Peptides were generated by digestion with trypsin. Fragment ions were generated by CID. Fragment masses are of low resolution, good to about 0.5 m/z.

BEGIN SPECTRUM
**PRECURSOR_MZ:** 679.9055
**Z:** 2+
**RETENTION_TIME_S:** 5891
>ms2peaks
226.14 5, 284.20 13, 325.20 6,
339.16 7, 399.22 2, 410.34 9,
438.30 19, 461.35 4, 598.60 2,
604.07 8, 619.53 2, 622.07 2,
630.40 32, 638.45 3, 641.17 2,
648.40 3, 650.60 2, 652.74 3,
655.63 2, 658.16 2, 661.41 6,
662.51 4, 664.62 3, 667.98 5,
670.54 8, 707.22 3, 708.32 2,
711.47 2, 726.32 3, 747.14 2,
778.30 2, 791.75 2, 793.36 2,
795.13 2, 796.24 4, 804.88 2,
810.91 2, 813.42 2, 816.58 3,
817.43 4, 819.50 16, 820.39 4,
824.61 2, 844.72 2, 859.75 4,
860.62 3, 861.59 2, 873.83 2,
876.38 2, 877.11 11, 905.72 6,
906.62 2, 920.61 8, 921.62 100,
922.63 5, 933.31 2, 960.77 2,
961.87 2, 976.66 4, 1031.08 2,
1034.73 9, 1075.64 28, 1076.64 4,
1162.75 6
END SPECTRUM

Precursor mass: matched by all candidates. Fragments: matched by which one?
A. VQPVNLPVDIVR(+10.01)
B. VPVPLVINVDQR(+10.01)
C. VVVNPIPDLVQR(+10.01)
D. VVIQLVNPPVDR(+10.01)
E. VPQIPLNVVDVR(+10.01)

VPQIPLNVVDVR(+10.01), listed as E.

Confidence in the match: 99%
Ion assignments: y8 (921.62), y11++ or b6-H2O (630.40), b10 (1075.64), b4 (438.30), y2 (284.20), a4 (410.34), y9 (1034.73), b3 (325.20), y10 (1162.75), y8 isotope (922.63), b10 isotope (1076.64), y8++ (461.35), b6 (648.40), b8 (861.59), y6 (711.47), y3 (399.22)